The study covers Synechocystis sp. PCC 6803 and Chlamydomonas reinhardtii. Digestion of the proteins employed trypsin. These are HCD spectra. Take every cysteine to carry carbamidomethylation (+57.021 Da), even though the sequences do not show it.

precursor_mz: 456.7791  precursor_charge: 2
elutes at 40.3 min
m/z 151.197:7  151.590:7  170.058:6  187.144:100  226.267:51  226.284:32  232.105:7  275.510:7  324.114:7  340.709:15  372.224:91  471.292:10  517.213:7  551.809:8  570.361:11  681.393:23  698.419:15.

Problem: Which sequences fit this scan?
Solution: {"TIQVVPGAK": "almost certain, 99%"}

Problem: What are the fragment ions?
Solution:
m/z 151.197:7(unassigned)  151.590:7(unassigned)  170.058:6(unassigned)  187.144:100(a2)  226.267:51(unassigned)  226.284:32(unassigned)  232.105:7(unassigned)  275.510:7(unassigned)  324.114:7(unassigned)  340.709:15(unassigned)  372.224:91(y4)  471.292:10(y5)  517.213:7(unassigned)  551.809:8(unassigned)  570.361:11(y6)  681.393:23(y7-NH3)  698.419:15(y7).

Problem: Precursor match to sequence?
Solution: The computed m/z is 456.7793; the error is therefore -0.4 ppm.